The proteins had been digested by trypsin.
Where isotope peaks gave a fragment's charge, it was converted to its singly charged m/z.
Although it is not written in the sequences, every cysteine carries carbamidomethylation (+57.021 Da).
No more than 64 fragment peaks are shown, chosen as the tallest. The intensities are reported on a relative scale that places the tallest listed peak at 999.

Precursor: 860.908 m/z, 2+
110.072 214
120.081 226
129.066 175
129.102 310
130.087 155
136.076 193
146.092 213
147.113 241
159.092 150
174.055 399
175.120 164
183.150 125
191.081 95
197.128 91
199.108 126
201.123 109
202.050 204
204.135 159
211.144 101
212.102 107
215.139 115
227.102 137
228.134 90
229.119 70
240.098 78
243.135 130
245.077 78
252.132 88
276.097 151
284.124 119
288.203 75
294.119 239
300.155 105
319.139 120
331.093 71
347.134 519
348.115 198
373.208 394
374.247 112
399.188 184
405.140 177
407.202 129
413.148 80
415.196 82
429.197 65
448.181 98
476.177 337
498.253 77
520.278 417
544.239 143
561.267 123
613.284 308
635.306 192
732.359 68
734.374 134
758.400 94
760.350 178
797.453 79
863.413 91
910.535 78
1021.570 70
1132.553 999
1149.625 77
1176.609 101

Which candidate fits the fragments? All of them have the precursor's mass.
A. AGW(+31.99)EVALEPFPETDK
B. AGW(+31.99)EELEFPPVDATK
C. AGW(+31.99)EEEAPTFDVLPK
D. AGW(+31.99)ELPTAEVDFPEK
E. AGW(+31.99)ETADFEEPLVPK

Candidate D: AGW(+31.99)ELPTAEVDFPEK. Matches (b and y ions) = 5 for A, 4 for B, 4 for C, 10 for D and 4 for E.

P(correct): 90%
Peak assignments:
147.113	y1
373.208	y3
520.278	y4
635.306	y5
734.374	y6
863.413	y7
1132.553	y10
129.066	b2
347.134	b3
476.177	b4
129.102	y1-H2O
130.087	y1-NH3
319.139	a3
448.181	a4
300.155	int AEV
399.188	int PTAE
405.140	int GW(+31.99)E
498.253	int PTAEV
613.284	int PTAEVD
120.081	imm F
159.092	imm W